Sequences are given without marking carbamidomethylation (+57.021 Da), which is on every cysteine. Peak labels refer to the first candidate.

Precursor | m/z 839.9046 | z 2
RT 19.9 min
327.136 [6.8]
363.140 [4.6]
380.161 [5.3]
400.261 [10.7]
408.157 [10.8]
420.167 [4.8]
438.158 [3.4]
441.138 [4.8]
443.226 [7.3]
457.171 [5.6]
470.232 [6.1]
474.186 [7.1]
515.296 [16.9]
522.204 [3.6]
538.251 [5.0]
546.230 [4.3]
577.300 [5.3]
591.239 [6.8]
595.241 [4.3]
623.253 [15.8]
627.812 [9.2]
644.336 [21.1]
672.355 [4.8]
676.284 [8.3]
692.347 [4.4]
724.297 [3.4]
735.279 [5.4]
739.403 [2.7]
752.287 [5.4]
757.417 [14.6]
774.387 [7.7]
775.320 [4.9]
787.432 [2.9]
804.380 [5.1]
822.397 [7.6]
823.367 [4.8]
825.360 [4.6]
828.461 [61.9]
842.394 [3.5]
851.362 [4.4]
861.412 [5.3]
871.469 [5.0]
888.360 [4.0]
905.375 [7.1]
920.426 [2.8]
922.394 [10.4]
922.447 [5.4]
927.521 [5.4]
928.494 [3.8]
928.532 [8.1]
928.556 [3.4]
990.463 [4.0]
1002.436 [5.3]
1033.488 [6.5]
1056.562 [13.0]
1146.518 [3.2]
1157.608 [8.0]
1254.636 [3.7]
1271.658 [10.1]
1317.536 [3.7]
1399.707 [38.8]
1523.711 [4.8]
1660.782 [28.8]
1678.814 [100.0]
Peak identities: 400.261 y3 +PKR; 515.296 y4 +D; 644.336 y5 +E; 757.417 y6 +L; 828.461 y7 +A; 927.521 y8 +V; 1056.562 y9 +E; 1157.608 y10 +T; 1271.658 y11 +N; 774.387 y13 2+ +FE; 408.157 b3 +MFE; 522.204 b4 +N; 623.253 b5 +T; 752.287 b6 +E; 851.362 b7 +V; 922.394 b8 +A; 739.403 y6-H2O; 1254.636 y11-NH3; 627.812 y11-NH3 2+; 692.347 y12-NH3 2+; 735.279 b6-NH3; 905.375 b8-NH3; 1146.518 b10-H2O; 380.161 a3; 724.297 a6; 823.367 a7; 1678.814 prec
Candidates:
1. MFENTEVALEDPKR (0.99)
Modified residues: none
Elemental formula: C72H115N19O25S
Calculated mass: 1677.8032 Da
Precursor error: -5.1 ppm
Share of listed intensity explained: 60%
Bonds covered: 10 of 13
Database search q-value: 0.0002
Observed mass: 1677.795 Da

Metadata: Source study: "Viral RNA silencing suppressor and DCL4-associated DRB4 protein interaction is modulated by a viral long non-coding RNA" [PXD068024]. Species: Nicotiana benthamiana. The study searches for host protein partners of the beet necrotic yellow vein virus silencing suppressor p14 in Nicotiana benthamiana leaves. Partners were captured by anti-Flag immunoprecipitation of transiently expressed Flag-p14 (against untagged p14) and by TurboID proximity labelling of TurboID-EYFP-p14 (against TurboID-EYFP), three biological replicates per construct, followed by LC-MS/MS. Sample details: material: leaf; treatment: TurboID-EYFP-p14 (bait); extract: streptavidin enrichment of biotinylated proteins; dose: 200 µM biotin; time: 40 h post-infiltration plus 6 h biotin; method: timsTOF Pro 2, DDA. Enzymatic digestion was performed using trypsin.